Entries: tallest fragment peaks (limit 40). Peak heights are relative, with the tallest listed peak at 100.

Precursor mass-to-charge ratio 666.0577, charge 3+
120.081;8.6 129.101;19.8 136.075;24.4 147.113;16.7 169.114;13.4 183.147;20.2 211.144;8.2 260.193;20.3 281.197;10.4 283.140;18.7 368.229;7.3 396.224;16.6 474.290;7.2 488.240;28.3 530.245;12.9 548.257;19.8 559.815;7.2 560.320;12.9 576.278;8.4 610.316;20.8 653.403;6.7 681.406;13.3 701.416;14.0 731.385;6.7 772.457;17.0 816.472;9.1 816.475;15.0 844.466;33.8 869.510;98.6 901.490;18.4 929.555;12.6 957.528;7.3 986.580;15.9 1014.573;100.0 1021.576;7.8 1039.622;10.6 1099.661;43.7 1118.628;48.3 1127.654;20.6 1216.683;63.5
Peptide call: ISQRPVYLGLPANLVDLK
Assignment confidence: confident, 99%
Modifications: none
Error: -0.2 ppm
Share of listed intensity explained: 61%
Order not shown by the fragments: I1-V6, N13-L14, V15-D16
Fragment annotation:
y1-H2O: 129.101
immonium Y: 136.075
y1: 147.113
LP internal: 211.144
y2: 260.193
PAN internal: 283.140
LPAN internal: 396.224
y4: 474.290
PANLVD internal: 610.316
b6: 681.406
y6: 701.416
y7: 772.457
a7: 816.472
b7: 844.466
y8: 869.510
a9: 986.580
b9: 1014.573
y10: 1039.622
a10: 1099.661
b10: 1127.654

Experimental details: Protease used: trypsin.